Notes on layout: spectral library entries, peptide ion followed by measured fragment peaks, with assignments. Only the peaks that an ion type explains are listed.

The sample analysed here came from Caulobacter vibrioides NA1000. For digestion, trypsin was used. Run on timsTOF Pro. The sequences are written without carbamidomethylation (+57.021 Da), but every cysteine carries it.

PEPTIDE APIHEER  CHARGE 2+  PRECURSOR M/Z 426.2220
285.633 [11] <y4²⁺>
304.163 [8] <y2>
380.192 [9] <int. IHE>
396.153 [5] <int. HEE>
433.206 [24] <y3>
553.232 [5] <y4-NH3>
570.260 [100] <y4>
683.348 [32] <y5>
763.362 [9] <y6-NH3>
780.392 [22] <y6>
Confidence in the match: almost certain

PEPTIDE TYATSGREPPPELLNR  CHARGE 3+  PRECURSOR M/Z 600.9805
237.124 [7] <a2>
265.119 [3] <b2>
336.155 [2] <b3>
402.241 [3] <y3>
433.707 [4] <b8²⁺>
482.232 [2] <b9²⁺>
515.332 [2] <y4>
682.867 [6] <y12²⁺>
737.346 [3] <b7>
741.424 [10] <y6>
838.479 [5] <y7>
866.415 [6] <b8>
935.535 [9] <y8>
945.440 [6] <b9-H2O>
1277.696 [9] <y11>
1465.770 [25] <y13>
1536.812 [100] <y14>
Confidence in the match: almost certain

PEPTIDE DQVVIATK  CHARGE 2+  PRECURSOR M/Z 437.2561
227.065 [5] <b2-NH3>
230.148 [3] <y2-H2O>
244.092 [25] <b2>
248.160 [21] <y2>
284.196 [8] <int. VIA>
301.188 [5] <y3-H2O>
312.228 [6] <int. VVI>
319.197 [47] <y3>
326.134 [7] <b3-NH3>
343.161 [7] <b3>
370.735 [9] <y7-H2O²⁺>
383.264 [11] <int. VVIA>
385.246 [8] <int. VIAT>
414.271 [7] <y4-H2O>
432.281 [72] <y4>
513.341 [7] <y5-H2O>
531.350 [99] <y5>
612.406 [5] <y6-H2O>
630.420 [100] <y6>
740.461 [8] <y7-H2O>
741.448 [23] <y7-NH3>
Confidence in the match: almost certain

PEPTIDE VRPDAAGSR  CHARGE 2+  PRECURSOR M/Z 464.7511
239.150 [4] <b2-NH3>
256.173 [2] <b2>
302.147 [1] <y3-NH3>
328.161 [2] <y7-H2O²⁺>
337.168 [5] <y7²⁺>
355.161 [1] <int. PDAA>
443.232 [1] <y5-H2O>
461.248 [8] <y5>
468.255 [5] <b4>
539.293 [3] <b5>
576.272 [1] <y6>
610.334 [3] <b6>
655.323 [2] <y7-H2O>
656.293 [1] <y7-NH3>
667.352 [5] <b7>
673.326 [18] <y7>
754.383 [3] <b8>
812.403 [2] <y8-NH3>
928.496 [100] <precursor>
Confidence in the match: almost certain

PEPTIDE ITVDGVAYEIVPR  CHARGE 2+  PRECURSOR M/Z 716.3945
272.173 [16] <y2>
296.195 [13] <b3-H2O>
316.150 [9] <int. TVD>
371.235 [21] <y3>
373.169 [7] <int. TVDG>
429.233 [11] <b4>
468.240 [19] <b5-H2O>
484.324 [29] <y4>
486.258 [10] <b5>
585.322 [10] <b6>
613.368 [74] <y5>
776.429 [68] <y6>
819.422 [15] <b8>
847.463 [100] <y7>
946.532 [23] <y8>
1003.553 [29] <y9>
1118.581 [74] <y10>
1217.649 [15] <y11>
1318.705 [11] <y12>
Confidence in the match: almost certain